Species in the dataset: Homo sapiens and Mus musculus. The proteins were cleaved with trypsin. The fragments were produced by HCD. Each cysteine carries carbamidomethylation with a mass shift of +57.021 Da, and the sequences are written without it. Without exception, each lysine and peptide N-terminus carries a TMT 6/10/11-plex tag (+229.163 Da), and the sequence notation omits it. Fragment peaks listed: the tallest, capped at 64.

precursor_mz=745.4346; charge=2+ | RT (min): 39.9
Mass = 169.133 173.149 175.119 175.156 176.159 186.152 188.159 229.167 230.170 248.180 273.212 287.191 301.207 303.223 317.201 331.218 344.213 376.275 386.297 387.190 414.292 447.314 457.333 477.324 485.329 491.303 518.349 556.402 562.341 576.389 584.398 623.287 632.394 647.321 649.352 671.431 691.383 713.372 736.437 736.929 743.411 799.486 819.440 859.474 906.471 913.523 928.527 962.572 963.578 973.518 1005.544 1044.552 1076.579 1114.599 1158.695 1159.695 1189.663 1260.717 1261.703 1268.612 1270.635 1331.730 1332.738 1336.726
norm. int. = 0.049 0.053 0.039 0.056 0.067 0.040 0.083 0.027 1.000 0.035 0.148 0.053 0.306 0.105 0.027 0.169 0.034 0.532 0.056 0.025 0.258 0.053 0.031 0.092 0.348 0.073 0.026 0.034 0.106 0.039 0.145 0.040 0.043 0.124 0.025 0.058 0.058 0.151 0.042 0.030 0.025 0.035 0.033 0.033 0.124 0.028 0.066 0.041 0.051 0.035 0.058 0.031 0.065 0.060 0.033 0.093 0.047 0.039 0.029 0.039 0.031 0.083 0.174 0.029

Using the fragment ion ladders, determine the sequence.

A precursor at m/z 745.4346 with charge 2+ means a neutral mass of 1488.855 Da.

Reading from the C-terminal end, the y series starts at water plus a proton (19.018):
y1 376.275: +357.257 = K(+229.16)
y2 491.303: +115.028 = D
y3 562.341: +71.038 = A
y4 691.383: +129.042 = E
y5 819.440: +128.057 = Q
y6 906.471: +87.031 = S
y7 1005.544: +99.073 = V
y8 1076.579: +71.035 = A
y9 1189.663: +113.084 = L/I
Taking the last y ion from MH+ leaves 300.20 = A with the terminal +229.16

b series, N-terminal residue first, counted from a proton (1.007):
b1 301.207: +300.200 = A with the terminal +229.16
b2 414.292: +113.085 = L/I
b3 485.329: +71.037 = A
b4 584.398: +99.069 = V
b5 671.431: +87.033 = S
b6 799.486: +128.055 = Q
b7 928.527: +129.041 = E
b? 1114.599: +186.072 = maybe W, or A + D, or E + G; order not shown
Last b -> MH+ - H2O (whole peptide): 357.25 = K(+229.16)

It matches ALAVSQEADK, which is 1488.855 Da by calculation. Caveat: nothing in these steps tells L from I.

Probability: 99%
Fragment assignments:
intact tag: 230.170
y1: 376.275
b3: 485.329
b1: 301.207
b2: 414.292
a1: 273.212
b4: 584.398
y6: 906.471
y3: 562.341
y2: 491.303
b7: 928.527
y8: 1076.579
b9: 1114.599
b5: 671.431
y4: 691.383
y7: 1005.544
a2: 386.297
y9: 1189.663
b6: 799.486
a4: 556.402
y5: 819.440
a3: 457.333
parent-NH3++: 736.929